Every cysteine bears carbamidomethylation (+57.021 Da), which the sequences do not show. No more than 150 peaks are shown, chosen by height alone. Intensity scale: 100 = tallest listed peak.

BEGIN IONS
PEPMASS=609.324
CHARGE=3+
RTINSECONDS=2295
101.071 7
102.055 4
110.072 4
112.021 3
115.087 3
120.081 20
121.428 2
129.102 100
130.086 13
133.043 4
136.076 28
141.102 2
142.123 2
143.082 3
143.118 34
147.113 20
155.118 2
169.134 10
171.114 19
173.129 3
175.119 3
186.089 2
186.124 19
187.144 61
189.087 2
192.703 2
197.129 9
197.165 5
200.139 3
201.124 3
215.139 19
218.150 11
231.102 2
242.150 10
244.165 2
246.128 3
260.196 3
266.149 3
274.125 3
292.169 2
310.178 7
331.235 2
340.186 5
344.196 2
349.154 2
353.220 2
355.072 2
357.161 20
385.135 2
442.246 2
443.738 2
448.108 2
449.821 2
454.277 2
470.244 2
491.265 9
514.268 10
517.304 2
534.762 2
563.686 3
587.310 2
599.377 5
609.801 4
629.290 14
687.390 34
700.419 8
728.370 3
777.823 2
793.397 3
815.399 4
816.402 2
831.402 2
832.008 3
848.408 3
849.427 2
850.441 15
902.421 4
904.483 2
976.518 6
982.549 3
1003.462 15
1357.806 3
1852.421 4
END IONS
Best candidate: KIEESGFGKYPVCIAK - 99%
PTMs: only the fixed ones; Chemical formula: C83H132N20O24S; Calculated monoisotopic mass: 1824.9444 Da; Backbone bonds with an ion: 10 of 15; From protein: Formate--tetrahydrofolate ligase (fhs, S6A2T9); Protein positions: 433-448
Fragment matches: y1 147.11; y2 218.15; y3 331.24; y4 491.27; y6 687.39; y6(2+) 344.20; y7 850.44; y13(2+) 728.37; y15(2+) 849.43; b5 587.31; b8 848.41; b9 976.52; y1-18 129.10; y1-17 130.09; y2-18 200.14; y2-17 201.12; b3-18 353.22; b8-17 831.40; internal PVC 357.16; internal PVCI 470.24; immonium E 102.06; immonium F 120.08; immonium C(cam) 133.04; immonium Y 136.08

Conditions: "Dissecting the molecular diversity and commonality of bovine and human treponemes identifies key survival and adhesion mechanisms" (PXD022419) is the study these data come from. Sample details: organism: Treponema pedis; material: cell pellet. Digestion: trypsin. Spectra were acquired on Q Exactive.